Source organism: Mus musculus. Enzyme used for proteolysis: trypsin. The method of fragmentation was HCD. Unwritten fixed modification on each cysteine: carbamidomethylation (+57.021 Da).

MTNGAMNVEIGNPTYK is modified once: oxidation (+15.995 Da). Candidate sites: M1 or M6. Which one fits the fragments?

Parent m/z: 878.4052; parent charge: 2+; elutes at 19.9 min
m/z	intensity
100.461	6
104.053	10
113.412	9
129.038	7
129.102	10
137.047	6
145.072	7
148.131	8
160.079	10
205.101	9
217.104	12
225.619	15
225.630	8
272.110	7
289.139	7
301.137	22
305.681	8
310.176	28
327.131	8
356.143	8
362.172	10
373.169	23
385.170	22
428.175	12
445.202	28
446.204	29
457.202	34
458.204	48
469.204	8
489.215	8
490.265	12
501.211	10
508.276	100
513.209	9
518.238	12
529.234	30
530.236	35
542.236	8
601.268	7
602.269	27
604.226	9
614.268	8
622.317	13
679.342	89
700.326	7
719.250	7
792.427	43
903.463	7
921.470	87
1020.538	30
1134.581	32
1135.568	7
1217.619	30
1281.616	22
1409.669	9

The site that agrees with y11 at 1281.616 and y13 at 1409.669 is M6 and not M1. It is on M6, making the peptide MTNGAM[Oxidation]NVEIGNPTYK.

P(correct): 99%
Peak assignments:
310.18,y2 +YK
508.28,y4 +PT
622.32,y5 +N
679.34,y6 +G
792.43,y7 +I
921.47,y8 +E
1020.54,y9 +V
1134.58,y10 +N
1281.62,y11 +M[Oxidation]
1409.67,y13 +GA
129.10,y1-H2O
490.27,y4-H2O
903.46,y8-H2O
1217.62,y11-CH4SO
604.23,b6-H2O
719.25,b7-NH3
205.10,a2
362.17,int PTY
104.05,immonium M